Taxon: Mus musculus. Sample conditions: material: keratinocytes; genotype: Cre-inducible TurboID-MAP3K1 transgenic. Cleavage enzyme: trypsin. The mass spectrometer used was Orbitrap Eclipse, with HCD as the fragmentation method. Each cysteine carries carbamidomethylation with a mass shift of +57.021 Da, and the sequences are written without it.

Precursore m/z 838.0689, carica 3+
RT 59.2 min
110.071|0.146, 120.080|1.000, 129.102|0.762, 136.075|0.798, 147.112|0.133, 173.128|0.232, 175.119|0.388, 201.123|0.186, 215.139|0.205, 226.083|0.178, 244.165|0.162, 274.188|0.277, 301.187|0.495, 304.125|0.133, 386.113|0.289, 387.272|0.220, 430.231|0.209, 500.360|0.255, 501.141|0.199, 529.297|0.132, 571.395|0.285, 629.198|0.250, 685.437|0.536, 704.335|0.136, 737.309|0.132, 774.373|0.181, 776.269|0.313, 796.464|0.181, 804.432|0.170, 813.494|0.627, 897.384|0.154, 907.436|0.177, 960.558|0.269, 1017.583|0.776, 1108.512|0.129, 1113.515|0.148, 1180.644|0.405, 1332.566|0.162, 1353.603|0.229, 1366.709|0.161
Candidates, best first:
#1 [-17.0265]-QNCDQFEKLGEYGFQNALIVR - 0.99
Calculated monoisotopic mass: 2511.1853 Da; Explained intensity: 64%; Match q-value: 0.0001; Species: Bos taurus; Precursor neutral mass: 2511.185 Da
Peaks accounted for:
110.071|0.146 "?", 120.080|1.000 "imm F", 129.102|0.762 "?", 136.075|0.798 "imm Y", 147.112|0.133 "?", 173.128|0.232 "?", 175.119|0.388 "y1", 201.123|0.186 "?", 215.139|0.205 "?", 226.083|0.178 "b2", 244.165|0.162 "?", 274.188|0.277 "y2", 301.187|0.495 "?", 304.125|0.133 "?", 386.113|0.289 "b3", 387.272|0.220 "y3", 430.231|0.209 "?", 500.360|0.255 "y4", 501.141|0.199 "b4", 529.297|0.132 "?", 571.395|0.285 "y5", 629.198|0.250 "b5", 685.437|0.536 "y6", 704.335|0.136 "?", 737.309|0.132 "?", 774.373|0.181 "?", 776.269|0.313 "b6", 796.464|0.181 "y7-NH3", 804.432|0.170 "?", 813.494|0.627 "y7", 897.384|0.154 "?", 907.436|0.177 "?", 960.558|0.269 "y8", 1017.583|0.776 "y9", 1108.512|0.129 "?", 1113.515|0.148 "?", 1180.644|0.405 "y10", 1332.566|0.162 "b11", 1353.603|0.229 "?", 1366.709|0.161 "y12"